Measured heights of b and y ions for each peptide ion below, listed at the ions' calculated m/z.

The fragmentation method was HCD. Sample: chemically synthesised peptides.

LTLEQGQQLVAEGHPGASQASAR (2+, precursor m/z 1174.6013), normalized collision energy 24
175.119[5] = y1
246.156[2] = y2
333.188[4] = y3
404.225[4] = y4
457.266[1] = b4
532.284[2] = y5
585.324[2] = b5
619.316[7] = y6
642.346[1] = b6
690.353[3] = y7
747.374[4] = y8
770.404[3] = b7
844.427[100] = y9
853.932[2] = y17²⁺
882.443[8] = y18²⁺
898.463[7] = b8
946.472[13] = y19²⁺
981.486[10] = y10
1010.993[7] = y20²⁺
1011.547[9] = b9
1038.508[29] = y11
1067.535[9] = y21²⁺
1110.615[11] = b10
1118.059[3] = y22²⁺
1167.550[21] = y12
1181.652[5] = b11
1238.587[37] = y13
1310.695[8] = b12
1337.656[14] = y14
1367.717[3] = b13
1450.740[7] = y15
1504.775[40] = b14
1578.798[5] = y16
1706.857[2] = y17
1729.887[3] = b17
1763.878[2] = y18

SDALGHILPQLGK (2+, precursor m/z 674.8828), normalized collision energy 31
147.113[16] = y1
203.066[19] = b2
204.134[55] = y2
274.103[58] = b3
317.218[39] = y3
387.187[3] = b4
444.209[3] = b5
445.277[4] = y4
452.748[3] = b9²⁺
453.282[29] = y8²⁺
481.793[28] = y9²⁺
516.777[5] = b10²⁺
538.335[17] = y10²⁺
542.330[100] = y5
573.853[26] = y11²⁺
581.268[47] = b6
631.367[3] = y12²⁺
655.414[46] = y6
694.352[61] = b7
768.498[31] = y7
807.436[77] = b8
904.489[4] = b9
905.557[20] = y8
962.578[39] = y9
1032.547[28] = b10
1075.662[6] = y10
1145.631[13] = b11
1202.653[6] = b12

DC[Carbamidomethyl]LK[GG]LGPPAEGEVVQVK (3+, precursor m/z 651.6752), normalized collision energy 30
147.113[10] = y1
246.181[9] = y2
276.065[60] = b2
374.240[13] = y3
389.149[13] = b3
401.200[2] = b6²⁺
449.726[7] = b7²⁺
473.308[23] = y4
498.253[2] = b8²⁺
528.290[18] = y10²⁺
572.377[17] = y5
576.817[100] = y11²⁺
605.327[11] = y12²⁺
631.287[12] = b4
661.869[5] = y13²⁺
701.419[7] = y6
744.371[12] = b5
758.441[52] = y7
782.938[19] = y14²⁺
790.393[1] = b14²⁺
801.392[19] = b6
839.480[9] = y15²⁺
887.483[32] = y8
898.445[4] = b7
958.520[23] = y9
1055.573[66] = y10
1066.535[3] = b9
1152.626[11] = y11
1209.647[17] = y12
1322.731[7] = y13

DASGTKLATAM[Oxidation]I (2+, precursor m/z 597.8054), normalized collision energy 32
132.102[27] = y1
187.071[87] = b2
274.103[21] = b3
279.137[100] = y2
331.125[5] = b4
350.174[15] = y3
372.698[1] = b8²⁺
423.222[8] = b9²⁺
432.173[18] = b5
451.222[8] = y4
458.740[5] = b10²⁺
522.259[4] = y5
532.258[3] = b11²⁺
560.267[8] = b6
635.343[3] = y6
673.352[29] = b7
744.389[36] = b8
763.438[9] = y7
845.436[29] = b9
864.486[5] = y8
916.473[56] = b10
921.507[13] = y9
1008.539[15] = y10
1063.509[10] = b11

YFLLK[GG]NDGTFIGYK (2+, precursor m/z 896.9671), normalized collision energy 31
147.113[13] = y1
310.176[11] = y2
311.139[100] = b2
367.198[62] = y3
424.223[62] = b3
480.282[17] = y4
537.307[7] = b4
627.350[13] = y5
628.817[20] = y10²⁺
685.359[26] = y11²⁺
728.398[4] = y6
741.901[33] = y12²⁺
779.445[13] = b5
785.419[28] = y7
815.435[7] = y13²⁺
893.488[3] = b6
900.446[21] = y8
1008.515[3] = b7
1014.489[77] = y9
1256.627[54] = y10
1313.652[3] = b10
1369.711[22] = y11
1482.795[11] = y12

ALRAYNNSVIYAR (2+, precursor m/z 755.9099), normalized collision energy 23
175.119[100] = y1
185.128[12] = b2
246.156[19] = y2
341.230[75] = b3
409.219[23] = y3
495.262[22] = b9²⁺
522.303[20] = y4
551.804[25] = b10²⁺
633.336[15] = b11²⁺
663.849[23] = y11²⁺
708.404[21] = y6
936.490[26] = y8
989.516[47] = b9
1099.553[17] = y9
1102.600[53] = b10
1170.590[74] = y10
1336.701[42] = b12

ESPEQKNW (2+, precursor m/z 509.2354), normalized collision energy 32
205.097[15] = y1
217.082[8] = b2
319.140[7] = y2
401.198[100] = y6²⁺
444.714[4] = y7²⁺
447.235[14] = y3
575.294[13] = y4
704.336[13] = y5
801.389[22] = y6
813.374[1] = b7

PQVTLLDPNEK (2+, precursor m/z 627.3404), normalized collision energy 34
147.113[4] = y1
226.119[70] = b2
276.155[7] = y2
325.187[19] = b3
390.198[6] = y3
426.235[7] = b4
487.251[100] = y4
539.319[4] = b5
602.278[12] = y5
715.362[10] = y6
767.430[5] = b7
828.446[7] = y7
929.494[20] = y8
1028.562[17] = y9
1156.621[2] = y10

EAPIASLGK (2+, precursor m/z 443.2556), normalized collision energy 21
201.087[4] = b2
204.134[2] = y2
317.218[2] = y3
343.216[100] = y7²⁺
404.250[9] = y4
475.287[18] = y5
588.372[5] = y6
685.424[17] = y7

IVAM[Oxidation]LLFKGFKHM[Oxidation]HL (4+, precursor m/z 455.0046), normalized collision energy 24
132.102[4] = y1
213.160[19] = b2
269.161[2] = y2
277.131[3] = y4²⁺
416.196[1] = y3
431.232[2] = b4
443.224[2] = y7²⁺
507.271[3] = y8²⁺
511.940[11] = y12³⁺
535.620[100] = y13³⁺
544.316[1] = b5
553.255[2] = y4
562.639[2] = b14³⁺
568.642[45] = y14³⁺
580.805[8] = y9²⁺
632.878[2] = b11²⁺
637.347[11] = y10²⁺
693.889[20] = y11²⁺
767.407[7] = y12²⁺
802.926[4] = y13²⁺